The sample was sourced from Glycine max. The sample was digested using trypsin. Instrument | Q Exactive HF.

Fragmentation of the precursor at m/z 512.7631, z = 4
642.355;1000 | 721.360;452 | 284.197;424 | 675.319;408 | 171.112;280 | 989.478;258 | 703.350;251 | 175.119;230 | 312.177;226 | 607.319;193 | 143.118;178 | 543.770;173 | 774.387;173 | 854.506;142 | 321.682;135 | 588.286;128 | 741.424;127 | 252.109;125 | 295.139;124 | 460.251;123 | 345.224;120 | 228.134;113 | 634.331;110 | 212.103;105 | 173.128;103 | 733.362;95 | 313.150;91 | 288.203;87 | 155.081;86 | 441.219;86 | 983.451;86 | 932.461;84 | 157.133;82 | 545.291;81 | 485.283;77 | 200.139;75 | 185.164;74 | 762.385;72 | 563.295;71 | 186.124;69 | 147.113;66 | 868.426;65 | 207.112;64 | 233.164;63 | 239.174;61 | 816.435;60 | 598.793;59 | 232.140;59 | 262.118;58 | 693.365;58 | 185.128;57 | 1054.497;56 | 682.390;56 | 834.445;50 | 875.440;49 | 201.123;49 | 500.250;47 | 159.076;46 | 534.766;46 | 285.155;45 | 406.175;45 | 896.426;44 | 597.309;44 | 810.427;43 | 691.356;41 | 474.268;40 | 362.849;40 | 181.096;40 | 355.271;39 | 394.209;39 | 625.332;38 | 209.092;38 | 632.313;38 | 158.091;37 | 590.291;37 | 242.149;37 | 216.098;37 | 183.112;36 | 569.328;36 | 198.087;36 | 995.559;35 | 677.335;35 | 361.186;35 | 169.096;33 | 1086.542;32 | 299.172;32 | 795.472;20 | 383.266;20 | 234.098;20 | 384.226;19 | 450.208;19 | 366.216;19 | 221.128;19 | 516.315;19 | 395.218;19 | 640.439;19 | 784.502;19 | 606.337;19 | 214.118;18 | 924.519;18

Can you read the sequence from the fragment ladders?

Precursor m/z 512.7631 at 4+ works out to 2047.023 Da neutral mass.

y-ion ladder, read starting at the C-terminus, from H2O plus a proton (19.018):
y1 175.119: +156.101 = R
y2 312.177: +137.058 = H
y3 441.219: +129.042 = E
y4 588.286: +147.067 = F
y5 675.319: +87.033 = S
y6 774.387: +99.068 = V
y7 875.440: +101.053 = T
y8 932.461: +57.021 = G
y9 989.478: +57.017 = G
y10 1086.542: +97.064 = P
The last y ion falls 961.49 short of MH+, which corresponds to an unread stretch

We read the b series from the N-terminus, starting from a proton (1.007):
b(n) 252.109: +251.102 = a mass that would fit H + N
b(n) 450.208: +198.099 = a mass that would fit P + T
b(n) 563.295: +113.087 = L/I
b(n) 634.331: +71.036 = A
b(n) 721.360: +87.029 = S
b(n) 834.445: +113.085 = L/I

b 834.445 plus y 1086.542 differs from the neutral mass plus two protons by 128.05 = Q

These singly charged ions give only part of the sequence: [251.102][198.099]LASLQPGGTVSFEHR. Leu and Ile weigh the same, so both are written L.

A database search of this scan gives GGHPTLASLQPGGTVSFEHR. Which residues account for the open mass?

251.102 = GGH (calculated 251.102)
198.099 = PT (calculated 198.100)
Its calculated mass is 2047.024 Da, and the precursor gives 2047.023.

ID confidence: 99%
What each peak is: [(175.119, "y1"), (312.177, "y2"), (441.219, "y3"), (588.286, "y4"), (675.319, "y5"), (774.387, "y6"), (875.440, "y7"), (932.461, "y8"), (989.478, "y9"), (1086.542, "y10"), (543.770, "y10^2"), (362.849, "y10^3"), (252.109, "b3"), (450.208, "b5"), (563.295, "b6"), (634.331, "b7"), (721.360, "b8"), (361.186, "b8^2"), (834.445, "b9"), (158.091, "y1-NH3"), (534.766, "y10-H2O^2"), (598.793, "y11-H2O^2"), (234.098, "b3-H2O"), (703.350, "b8-H2O"), (816.435, "b9-H2O"), (606.337, "a7"), (693.365, "a8"), (198.087, "internal-GGT-H2O"), (212.103, "internal-PGG"), (216.098, "internal-GGT"), (313.150, "internal-PGGT")]
Likely co-fragmented peptide: AVLVPALEGR (2+, m/z 512.81): b2 171.112, y2 232.140, b3 284.197, b4 383.266, y4 474.268, y6 642.355, y7 741.424, y8 854.506